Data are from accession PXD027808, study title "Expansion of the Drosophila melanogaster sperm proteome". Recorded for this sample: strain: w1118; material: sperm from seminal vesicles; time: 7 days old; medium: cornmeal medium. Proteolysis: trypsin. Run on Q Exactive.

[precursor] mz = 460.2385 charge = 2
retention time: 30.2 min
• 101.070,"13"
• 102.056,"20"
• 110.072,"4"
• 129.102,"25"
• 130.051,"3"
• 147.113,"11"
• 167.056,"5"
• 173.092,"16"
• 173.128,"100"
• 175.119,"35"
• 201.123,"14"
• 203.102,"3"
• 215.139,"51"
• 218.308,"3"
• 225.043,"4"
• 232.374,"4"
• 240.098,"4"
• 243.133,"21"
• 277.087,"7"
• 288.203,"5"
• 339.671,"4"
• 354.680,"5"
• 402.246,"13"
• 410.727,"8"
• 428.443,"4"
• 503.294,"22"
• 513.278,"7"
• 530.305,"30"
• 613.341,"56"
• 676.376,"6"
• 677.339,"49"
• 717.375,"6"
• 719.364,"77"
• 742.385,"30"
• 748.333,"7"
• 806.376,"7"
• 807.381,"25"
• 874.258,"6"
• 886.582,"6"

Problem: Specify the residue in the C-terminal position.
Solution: It is arginine (R).

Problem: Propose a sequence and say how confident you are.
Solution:
1. LEM[Oxidation]QNIR: 0.99

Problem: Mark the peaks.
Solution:
y1 175.119
y2 288.203
y3 402.246
y4 530.305
y5 677.339
y6 806.376
b2 243.133
y4-NH3 513.278
y5-CH4SO 613.341
y6-CH4SO 742.385
a2 215.139
imm Q 101.070
imm E 102.056

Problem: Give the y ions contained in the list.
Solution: y1, y2, y3, y4, y5 and y6.